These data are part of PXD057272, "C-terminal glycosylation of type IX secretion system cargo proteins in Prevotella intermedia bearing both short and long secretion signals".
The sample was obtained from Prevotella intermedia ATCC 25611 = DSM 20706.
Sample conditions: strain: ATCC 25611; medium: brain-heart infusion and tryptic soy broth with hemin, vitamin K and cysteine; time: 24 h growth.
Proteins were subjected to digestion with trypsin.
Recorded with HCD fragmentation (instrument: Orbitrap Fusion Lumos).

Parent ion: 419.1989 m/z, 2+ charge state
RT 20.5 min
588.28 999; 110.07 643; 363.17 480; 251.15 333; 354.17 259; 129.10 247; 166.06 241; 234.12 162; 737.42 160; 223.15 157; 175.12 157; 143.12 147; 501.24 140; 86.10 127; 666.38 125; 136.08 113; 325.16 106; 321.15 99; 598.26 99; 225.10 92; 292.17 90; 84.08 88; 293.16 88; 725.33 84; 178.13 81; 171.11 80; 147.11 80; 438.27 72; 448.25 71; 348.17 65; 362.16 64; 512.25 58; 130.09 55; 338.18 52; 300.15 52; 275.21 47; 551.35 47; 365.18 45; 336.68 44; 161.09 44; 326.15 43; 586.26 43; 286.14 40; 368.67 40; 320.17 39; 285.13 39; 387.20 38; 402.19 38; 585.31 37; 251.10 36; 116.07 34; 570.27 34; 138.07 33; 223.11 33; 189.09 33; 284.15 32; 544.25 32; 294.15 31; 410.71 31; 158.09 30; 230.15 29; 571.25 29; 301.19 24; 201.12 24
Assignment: TSHFAM(+15.99)K (confidence 99%)
Mods: oxidation on M6 | Monoisotopic mass: 836.3851 Da | Mass error: -2.2 ppm | Explained intensity: 27% | Backbone bonds with an ion: 6 of 6 | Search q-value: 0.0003 | Order not fixed by the main ion series: none
Fragment annotation:
588.28 999 ?; 110.07 643 immonium H; 363.17 480 ?; 251.15 333 ?; 354.17 259 ?; 129.10 247 y_1-18; 166.06 241 ?; 234.12 162 ?; 737.42 160 ?; 223.15 157 ?; 175.12 157 ?; 143.12 147 ?; 501.24 140 ?; 86.10 127 ?; 666.38 125 ?; 136.08 113 ?; 325.16 106 y_5^2; 321.15 99 ?; 598.26 99 ?; 225.10 92 ?; 292.17 90 ?; 84.08 88 immonium K-17; 293.16 88 y_5-64^2; 725.33 84 ?; 178.13 81 ?; 171.11 80 ?; 147.11 80 y_1; 438.27 72 ?; 448.25 71 y_4-64; 348.17 65 ?; 362.16 64 ?; 512.25 58 y_4; 130.09 55 y_1-17; 338.18 52 ?; 300.15 52 ?; 275.21 47 ?; 551.35 47 ?; 365.18 45 y_3; 336.68 44 y_6-64^2; 161.09 44 a_2; 326.15 43 b_3; 586.26 43 ?; 286.14 40 ?; 368.67 40 y_6^2; 320.17 39 ?; 285.13 39 ?; 387.20 38 precursor-64^2; 402.19 38 ?; 585.31 37 y_5-64; 251.10 36 ?; 116.07 34 ?; 570.27 34 ?; 138.07 33 ?; 223.11 33 ?; 189.09 33 b_2; 284.15 32 ?; 544.25 32 b_5; 294.15 31 y_2; 410.71 31 ?; 158.09 30 ?; 230.15 29 y_2-64; 571.25 29 ?; 301.19 24 y_3-64; 201.12 24 ?
Probably co-isolated: VADIYKK/2 at m/z 418.75, with 171.11: b_2, 275.21: y_2, 286.14: b_3, 438.27: y_3, 551.35: y_4, 666.38: y_5, 737.42: y_6